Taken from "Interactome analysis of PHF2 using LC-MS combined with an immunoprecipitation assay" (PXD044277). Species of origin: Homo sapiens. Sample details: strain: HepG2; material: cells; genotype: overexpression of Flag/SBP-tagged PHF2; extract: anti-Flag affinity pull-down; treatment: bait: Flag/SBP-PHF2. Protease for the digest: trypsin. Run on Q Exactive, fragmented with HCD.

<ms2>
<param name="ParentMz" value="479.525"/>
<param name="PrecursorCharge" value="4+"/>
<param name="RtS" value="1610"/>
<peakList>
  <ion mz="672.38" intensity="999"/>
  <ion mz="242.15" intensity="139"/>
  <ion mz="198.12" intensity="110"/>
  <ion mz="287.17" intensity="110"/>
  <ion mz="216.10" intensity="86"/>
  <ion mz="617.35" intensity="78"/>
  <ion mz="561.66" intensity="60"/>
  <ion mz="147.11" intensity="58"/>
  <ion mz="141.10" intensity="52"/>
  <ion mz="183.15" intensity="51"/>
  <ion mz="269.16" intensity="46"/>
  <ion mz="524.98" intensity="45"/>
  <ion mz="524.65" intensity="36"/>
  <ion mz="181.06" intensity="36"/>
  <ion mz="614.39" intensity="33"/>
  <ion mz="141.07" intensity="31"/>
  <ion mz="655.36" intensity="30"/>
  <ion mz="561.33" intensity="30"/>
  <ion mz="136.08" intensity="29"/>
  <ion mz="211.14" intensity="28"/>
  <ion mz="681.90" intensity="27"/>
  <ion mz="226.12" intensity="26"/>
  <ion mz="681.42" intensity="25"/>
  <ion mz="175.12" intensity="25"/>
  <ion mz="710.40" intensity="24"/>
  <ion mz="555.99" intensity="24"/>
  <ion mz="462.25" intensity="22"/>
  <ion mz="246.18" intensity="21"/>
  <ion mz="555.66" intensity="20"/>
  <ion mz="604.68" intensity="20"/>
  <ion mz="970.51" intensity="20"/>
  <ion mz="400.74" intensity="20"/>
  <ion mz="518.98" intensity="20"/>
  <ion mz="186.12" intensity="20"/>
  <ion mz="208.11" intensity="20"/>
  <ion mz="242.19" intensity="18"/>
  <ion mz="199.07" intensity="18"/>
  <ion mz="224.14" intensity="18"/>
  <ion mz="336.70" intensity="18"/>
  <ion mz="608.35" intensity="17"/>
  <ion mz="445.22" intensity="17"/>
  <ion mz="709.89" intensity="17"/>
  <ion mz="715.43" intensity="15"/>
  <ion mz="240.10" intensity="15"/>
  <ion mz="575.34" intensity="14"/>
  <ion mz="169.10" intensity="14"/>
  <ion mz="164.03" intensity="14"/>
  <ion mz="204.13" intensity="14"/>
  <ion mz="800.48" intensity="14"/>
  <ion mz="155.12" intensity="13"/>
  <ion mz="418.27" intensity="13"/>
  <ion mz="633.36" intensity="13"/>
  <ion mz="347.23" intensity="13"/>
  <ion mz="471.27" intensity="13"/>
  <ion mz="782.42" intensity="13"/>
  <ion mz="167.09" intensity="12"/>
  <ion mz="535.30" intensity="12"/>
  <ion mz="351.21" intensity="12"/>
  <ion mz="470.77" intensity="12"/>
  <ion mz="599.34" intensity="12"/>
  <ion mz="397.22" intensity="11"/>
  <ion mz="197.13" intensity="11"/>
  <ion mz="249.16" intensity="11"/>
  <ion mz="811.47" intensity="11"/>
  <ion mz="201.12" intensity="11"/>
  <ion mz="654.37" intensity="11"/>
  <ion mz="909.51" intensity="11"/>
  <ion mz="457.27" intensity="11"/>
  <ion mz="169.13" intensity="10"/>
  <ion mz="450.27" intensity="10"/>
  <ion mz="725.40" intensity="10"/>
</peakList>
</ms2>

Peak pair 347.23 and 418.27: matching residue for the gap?
Peak-to-peak difference 71.04; matches alanine (A), residue mass 71.04.

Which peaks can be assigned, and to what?
198.12 (QP-CO internal), 216.10 (b2), 617.35 (y11²⁺), 147.11 (y1), 183.15 (PL-CO internal), 524.98 (y14³⁺ 13C), 524.65 (y14³⁺), 614.39 (y6), 211.14 (PL internal), 226.12 (QP internal), 246.18 (y2), 242.19 (LK internal), 199.07 (b2-NH3), 608.35 (y11-H2O²⁺), 715.43 (y7), 418.27 (y4), 347.23 (y3), 197.13 (PV internal), 201.12 (y4-NH3²⁺), 909.51 (y8), 169.13 (PV-CO internal)

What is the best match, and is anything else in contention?
SQQPLKPQVH(+57.02)TPVATVK, probability 0.90